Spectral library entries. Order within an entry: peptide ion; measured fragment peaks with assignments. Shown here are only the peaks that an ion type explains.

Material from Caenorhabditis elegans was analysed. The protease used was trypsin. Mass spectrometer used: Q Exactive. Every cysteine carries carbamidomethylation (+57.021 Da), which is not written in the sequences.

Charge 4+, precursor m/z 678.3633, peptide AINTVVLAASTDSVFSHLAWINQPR
mz 189.088, I 443, id ST internal
mz 198.087, I 758, id NT-H2O internal
mz 213.159, I 1371, id VL internal
mz 216.098, I 2085, id NT internal
mz 255.145, I 707, id y2-NH3
mz 272.173, I 2600, id y2
mz 284.196, I 574, id VLA internal
mz 297.155, I 1933, id NTV-H2O internal
mz 315.167, I 2477, id NTV internal
mz 338.182, I 443, id SHL internal
mz 372.164, I 485, id FSH internal
mz 382.210, I 2306, id b4-H2O
mz 400.223, I 2607, id b4
mz 414.233, I 1853, id NTVV internal
mz 471.294, I 476, id a5
mz 481.278, I 2416, id b5-H2O
mz 499.287, I 1805, id b5
mz 514.275, I 6821, id y4
mz 567.812, I 1271, id y9^2
mz 580.340, I 2027, id b6-H2O
mz 598.355, I 4184, id b6
mz 611.329, I 1206, id y10^2
mz 627.357, I 5878, id y5
mz 684.858, I 2281, id y11^2
mz 693.434, I 575, id b7-H2O
mz 711.438, I 1715, id b7
mz 734.398, I 1273, id y12^2
mz 764.463, I 676, id b8-H2O
mz 765.451, I 690, id b8-NH3
mz 777.912, I 4235, id y13^2
mz 782.480, I 759, id b8
mz 813.435, I 7543, id y6
mz 884.473, I 9999, id y7
mz 929.464, I 5068, id y16^2
mz 964.980, I 4248, id y17^2
mz 997.557, I 5165, id y8
mz 1057.045, I 1334, id y19^2
mz 1106.573, I 648, id y20^2
mz 1134.616, I 1905, id y9
mz 1221.647, I 4133, id y10
Confidence: confident